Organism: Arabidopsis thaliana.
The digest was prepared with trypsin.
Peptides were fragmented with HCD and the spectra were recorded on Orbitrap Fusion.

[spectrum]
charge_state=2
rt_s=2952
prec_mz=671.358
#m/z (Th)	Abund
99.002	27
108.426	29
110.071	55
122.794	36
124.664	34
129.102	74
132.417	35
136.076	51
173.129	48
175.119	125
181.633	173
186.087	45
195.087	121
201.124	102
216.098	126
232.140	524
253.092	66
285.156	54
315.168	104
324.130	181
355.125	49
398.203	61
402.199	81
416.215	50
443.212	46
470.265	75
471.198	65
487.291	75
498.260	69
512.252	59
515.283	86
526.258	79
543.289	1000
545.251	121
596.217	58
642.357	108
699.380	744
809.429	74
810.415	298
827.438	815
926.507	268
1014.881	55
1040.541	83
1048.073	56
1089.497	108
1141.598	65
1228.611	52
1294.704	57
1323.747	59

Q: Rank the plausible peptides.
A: LSTNVQGVPVDGR
Estimated probability: 0.99

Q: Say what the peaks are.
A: 543.289 = y5; 827.438 = y8; 699.380 = y7; 232.140 = y2; 810.415 = y8-NH3; 926.507 = y9; 216.098 = internal-TN; 175.119 = y1; 642.357 = y6; 315.168 = internal-TNV; 201.124 = b2; 515.283 = b5; 1040.541 = y10; 402.199 = internal-STNV; 526.258 = y5-NH3; 487.291 = a5; 809.429 = y8-H2O; 498.260 = b5-NH3; 1141.598 = y11; 398.203 = b4-H2O; 285.156 = internal-VQG; 416.215 = b4; 173.129 = a2; 186.087 = internal-QG